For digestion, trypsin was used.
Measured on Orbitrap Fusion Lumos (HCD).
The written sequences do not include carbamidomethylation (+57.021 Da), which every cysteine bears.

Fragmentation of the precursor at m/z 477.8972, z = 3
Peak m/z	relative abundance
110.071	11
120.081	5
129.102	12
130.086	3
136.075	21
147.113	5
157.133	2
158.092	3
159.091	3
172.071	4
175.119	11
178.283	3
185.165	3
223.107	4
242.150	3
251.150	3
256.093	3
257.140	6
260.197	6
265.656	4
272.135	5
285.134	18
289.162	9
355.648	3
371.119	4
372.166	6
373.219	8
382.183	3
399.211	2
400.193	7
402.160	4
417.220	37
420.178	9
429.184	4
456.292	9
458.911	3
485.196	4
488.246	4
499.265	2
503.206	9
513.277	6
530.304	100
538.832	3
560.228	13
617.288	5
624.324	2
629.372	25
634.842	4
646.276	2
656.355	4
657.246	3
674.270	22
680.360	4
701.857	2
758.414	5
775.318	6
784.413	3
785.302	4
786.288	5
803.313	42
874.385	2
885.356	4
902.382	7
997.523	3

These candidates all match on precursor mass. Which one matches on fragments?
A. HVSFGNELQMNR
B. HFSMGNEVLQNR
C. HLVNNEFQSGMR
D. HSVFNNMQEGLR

B, that is, HFSMGNEVLQNR. b and y ion matches: 2 for A, 15 for B, 2 for C and 1 for D.

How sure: 0.99
Fragment annotation: 530.304 -> y4, 803.313 -> b7, 417.220 -> y3, 629.372 -> y5, 674.270 -> b6, 285.134 -> b2, 560.228 -> b5, 175.119 -> y1, 110.071 -> imm(H), 289.162 -> y2, 503.206 -> b4, 902.382 -> b8, 400.193 -> y3-NH3, 513.277 -> y4-NH3, 257.140 -> a2, 775.318 -> a7, 372.166 -> b3, 786.288 -> b7-NH3, 272.135 -> y2-NH3, 120.081 -> imm(F), 758.414 -> y6, 265.656 -> y4++, 402.160 -> b7++, 172.071 -> int GN, 885.356 -> b8-NH3, 785.302 -> b7-H2O, 485.196 -> b4-H2O, 657.246 -> b6-NH3, 158.092 -> y1-NH3, 242.150 -> int LQ, 874.385 -> a8, 646.276 -> a6, 399.211 -> y3-H2O